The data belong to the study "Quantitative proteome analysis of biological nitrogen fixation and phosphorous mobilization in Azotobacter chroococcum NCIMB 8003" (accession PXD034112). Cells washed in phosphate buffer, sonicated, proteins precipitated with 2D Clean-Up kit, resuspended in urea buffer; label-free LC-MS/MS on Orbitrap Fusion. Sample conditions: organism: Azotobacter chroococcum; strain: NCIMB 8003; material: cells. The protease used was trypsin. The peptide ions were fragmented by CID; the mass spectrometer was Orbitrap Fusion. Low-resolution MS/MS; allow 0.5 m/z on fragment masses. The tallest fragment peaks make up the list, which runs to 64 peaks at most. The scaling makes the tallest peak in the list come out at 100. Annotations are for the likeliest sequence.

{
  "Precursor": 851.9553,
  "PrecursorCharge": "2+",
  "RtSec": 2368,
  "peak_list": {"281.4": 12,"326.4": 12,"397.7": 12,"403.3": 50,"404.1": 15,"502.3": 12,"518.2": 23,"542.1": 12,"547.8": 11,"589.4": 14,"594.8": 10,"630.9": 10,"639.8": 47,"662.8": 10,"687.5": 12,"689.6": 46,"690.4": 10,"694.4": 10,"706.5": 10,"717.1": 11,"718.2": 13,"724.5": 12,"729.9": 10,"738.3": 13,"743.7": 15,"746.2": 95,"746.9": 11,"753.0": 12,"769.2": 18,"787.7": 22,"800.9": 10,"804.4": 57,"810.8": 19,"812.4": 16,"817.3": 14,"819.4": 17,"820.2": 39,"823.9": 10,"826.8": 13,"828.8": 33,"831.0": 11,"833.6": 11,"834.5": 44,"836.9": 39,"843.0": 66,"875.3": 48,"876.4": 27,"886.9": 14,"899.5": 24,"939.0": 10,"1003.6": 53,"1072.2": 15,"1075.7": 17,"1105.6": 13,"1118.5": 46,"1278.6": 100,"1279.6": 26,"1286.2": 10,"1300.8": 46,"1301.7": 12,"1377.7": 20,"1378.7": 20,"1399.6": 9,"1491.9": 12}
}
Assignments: {"403.3": "y3", "518.2": "y4", "589.4": "y5", "804.4": "y7", "875.3": "y8", "1003.6": "y9", "502.3": "y9++", "1118.5": "y10", "1278.6": "y11", "639.8": "y11++", "1377.7": "y12", "689.6": "y12++", "746.2": "y13++", "326.4": "b3", "899.5": "b8", "1300.8": "b12", "1399.6": "b13", "843.0": "p-H2O++", "404.1": "y3 M+1", "876.4": "y8 M+1", "1279.6": "y11 M+1", "1301.7": "b12 M+1", "1378.7": "y12 M+1"}
Suggested sequence: LVLVC[Carbamidomethyl]DKASQADVER (prob. 99%)
Monoisotopic mass: 1701.8720 Da
Precursor mass error: +14.1 ppm
Explained intensity: 58%
Bond coverage: 11 of 14
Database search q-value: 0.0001
Precursor neutral mass: 1701.896 Da